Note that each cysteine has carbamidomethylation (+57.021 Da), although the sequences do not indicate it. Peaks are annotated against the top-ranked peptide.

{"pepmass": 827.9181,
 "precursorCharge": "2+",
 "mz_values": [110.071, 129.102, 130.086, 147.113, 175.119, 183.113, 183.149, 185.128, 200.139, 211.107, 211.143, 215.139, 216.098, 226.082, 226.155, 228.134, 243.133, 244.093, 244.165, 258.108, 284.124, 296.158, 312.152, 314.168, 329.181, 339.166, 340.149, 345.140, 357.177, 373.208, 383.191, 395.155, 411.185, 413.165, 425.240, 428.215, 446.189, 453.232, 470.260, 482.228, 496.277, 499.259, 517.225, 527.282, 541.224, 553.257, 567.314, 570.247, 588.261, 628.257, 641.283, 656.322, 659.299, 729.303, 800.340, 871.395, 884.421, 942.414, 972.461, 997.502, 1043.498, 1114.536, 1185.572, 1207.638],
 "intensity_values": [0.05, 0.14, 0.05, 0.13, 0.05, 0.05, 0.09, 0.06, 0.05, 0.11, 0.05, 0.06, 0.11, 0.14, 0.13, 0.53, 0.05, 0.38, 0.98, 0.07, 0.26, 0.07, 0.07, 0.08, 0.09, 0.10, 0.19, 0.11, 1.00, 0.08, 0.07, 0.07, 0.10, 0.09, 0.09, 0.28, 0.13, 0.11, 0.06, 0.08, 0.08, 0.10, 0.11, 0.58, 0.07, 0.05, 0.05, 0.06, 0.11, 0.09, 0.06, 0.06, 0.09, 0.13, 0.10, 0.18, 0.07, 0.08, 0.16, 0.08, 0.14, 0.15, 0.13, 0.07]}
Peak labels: 129.102 [y1-H2O] | 130.086 [y1-NH3] | 147.113 [y1] | 185.128 [internal LA] | 200.139 [a2] | 211.107 [b2-NH3] | 215.139 [internal EL-CO] | 216.098 [internal SQ] | 226.082 [internal NE-H2O] | 226.155 [y2-H2O] | 228.134 [b2] | 243.133 [internal EL] | 244.093 [internal NE] | 244.165 [y2] | 258.108 [internal QE] | 284.124 [internal PAD] | 296.158 [internal ELA-H2O] | 314.168 [internal ELA] | 329.181 [a3] | 339.166 [b3-H2O] | 340.149 [b3-NH3] | 345.140 [internal SQE] | 357.177 [b3] | 413.165 [internal EPAD] | 428.215 [internal NELA] | 446.189 [internal TSQE] | 453.232 [b4-NH3] | 470.260 [b4] | 527.282 [y5] | 656.322 [y6] | 972.461 [y9] | 1043.498 [y10] | 1114.536 [y11] | 1185.572 [y12]
Proposed sequence: INELAAATSQEPADPK (0.99)
Modifications: none; Molecular formula: C70H115N19O27; Matched intensity: 74%; Backbone bonds with an ion: 10 of 15; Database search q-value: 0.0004; Measured neutral mass: 1653.822 Da

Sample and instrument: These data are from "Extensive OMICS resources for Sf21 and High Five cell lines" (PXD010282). The study covers Spodoptera frugiperda and Trichoplusia ni. Recorded for this sample: strain: Sf21; material: cells; extract: tryptic peptides, high pH reversed-phase prefractionated; method: MaxQuant Andromeda peak list, HCD FTMS. The protein sample was treated with trypsin for digestion. The peak lists were processed by MaxQuant, which moves fragments of known charge to their 1+ m/z.